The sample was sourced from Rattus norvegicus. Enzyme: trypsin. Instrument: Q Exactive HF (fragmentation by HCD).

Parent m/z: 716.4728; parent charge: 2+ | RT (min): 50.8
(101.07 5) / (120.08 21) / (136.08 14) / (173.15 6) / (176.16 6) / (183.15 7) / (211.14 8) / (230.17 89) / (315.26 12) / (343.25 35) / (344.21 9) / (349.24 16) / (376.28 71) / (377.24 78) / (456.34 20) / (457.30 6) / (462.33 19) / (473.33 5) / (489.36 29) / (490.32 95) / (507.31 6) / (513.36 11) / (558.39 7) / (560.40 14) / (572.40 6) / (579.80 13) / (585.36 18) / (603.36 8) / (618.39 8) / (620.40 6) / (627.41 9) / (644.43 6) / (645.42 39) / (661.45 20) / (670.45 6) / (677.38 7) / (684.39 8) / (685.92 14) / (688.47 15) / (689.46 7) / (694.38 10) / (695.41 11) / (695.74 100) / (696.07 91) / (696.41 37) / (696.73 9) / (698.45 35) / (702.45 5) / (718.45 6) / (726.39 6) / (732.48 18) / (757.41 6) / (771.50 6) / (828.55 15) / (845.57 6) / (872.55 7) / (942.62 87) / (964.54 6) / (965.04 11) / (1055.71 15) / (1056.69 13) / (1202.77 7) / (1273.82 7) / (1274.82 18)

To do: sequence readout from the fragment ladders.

The precursor, m/z 716.4728 with charge state 2+, has neutral mass 1430.931 Da.

The y series goes from the C-terminus, and its starting value is water plus a proton (19.018):
y1 376.28: +357.26 = K(+229.16)
y2 489.36: +113.08 = L/I
y3 560.40: +71.04 = A
y4 661.45: +101.05 = T
y5 732.48: +71.03 = A
y6 845.57: +113.09 = L/I
y7 942.62: +97.05 = P
y8 1055.71: +113.09 = L/I
End of the y ladder to MH+: 376.23 = F with the terminal +229.16

From the N-terminus, the b series, with one proton (1.007) as its origin:
b1 377.24: +376.23 = F with the terminal +229.16
b2 490.32: +113.08 = L/I
b ion 771.50: +281.18 = a gap, not read here
b ion 872.55: +101.05 = T
Gap between the last b ion and the whole peptide (MH+, less water): 541.38 = a gap, not read here

The spectrum matches (tmt)-FLPLATALK(tmt), whose calculated mass is 1430.927 Da. Telling L from I takes more than these masses.

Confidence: confident
Matched peaks: 490.32 = b2, 230.17 = tag ion, 942.62 = y7, 377.24 = b1, 376.28 = y1, 489.36 = y2, 120.08 = imm. F, 661.45 = y4, 462.33 = a2, 732.48 = y5, 349.24 = a1, 1055.71 = y8, 828.55 = y6-NH3, 560.40 = y3, 872.55 = b6, 845.57 = y6, 644.43 = y4-NH3, 771.50 = b5